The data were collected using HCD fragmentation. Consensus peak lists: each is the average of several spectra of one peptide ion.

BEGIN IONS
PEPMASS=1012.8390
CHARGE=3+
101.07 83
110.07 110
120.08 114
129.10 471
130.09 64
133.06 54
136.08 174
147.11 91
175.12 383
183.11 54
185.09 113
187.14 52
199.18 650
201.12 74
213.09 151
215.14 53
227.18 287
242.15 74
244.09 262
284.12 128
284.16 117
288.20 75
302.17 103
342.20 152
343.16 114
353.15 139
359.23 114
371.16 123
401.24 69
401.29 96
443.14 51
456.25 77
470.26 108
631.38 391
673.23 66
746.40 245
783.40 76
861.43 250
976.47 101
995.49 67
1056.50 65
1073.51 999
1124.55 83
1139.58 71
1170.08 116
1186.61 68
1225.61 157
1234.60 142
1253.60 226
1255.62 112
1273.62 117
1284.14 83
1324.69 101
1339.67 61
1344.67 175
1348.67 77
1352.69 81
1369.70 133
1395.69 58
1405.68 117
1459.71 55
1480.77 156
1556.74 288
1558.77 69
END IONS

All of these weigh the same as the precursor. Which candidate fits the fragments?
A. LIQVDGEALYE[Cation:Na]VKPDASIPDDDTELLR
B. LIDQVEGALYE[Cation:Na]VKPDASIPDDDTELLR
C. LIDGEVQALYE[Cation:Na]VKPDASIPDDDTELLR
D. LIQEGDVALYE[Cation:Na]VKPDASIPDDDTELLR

Final answer: B, LIDQVEGALYE[Cation:Na]VKPDASIPDDDTELLR.

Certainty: 99%
Explained peaks: 1073.51 (y9); 199.18 (a2); 631.38 (y5); 175.12 (y1); 1556.74 (y14); 227.18 (b2); 244.09 (DQ internal); 861.43 (y7); 746.40 (y6); 1253.60 (b11); 1344.67 (y12); 136.08 (Y immonium); 1225.61 (y22-H2O++); 1480.77 (b13); 342.20 (b3); 213.09 (PD internal); 1234.60 (y22++); 284.12 (PDA internal); 371.16 (PDAS internal); 1273.62 (y11); 1405.68 (y25++); 1170.08 (y21++); 343.16 (DQV internal); 185.09 (PD-CO internal); 1255.62 (y11-H2O); 470.26 (b4); 976.47 (y8); 1324.69 (a12); 401.29 (y3); 101.07 (Q immonium); 1284.14 (y23++); 1352.69 (b12); 456.25 (IDQV internal); 288.20 (y2); 201.12 (SI internal); 242.15 (GAL internal); 1186.61 (y10); 673.23 (PDDDTE internal); 1056.50 (y9-NH3); 1339.67 (y24-NH3++); 1459.71 (y13); 183.11 (SI-H2O internal); 443.14 (PDDD internal)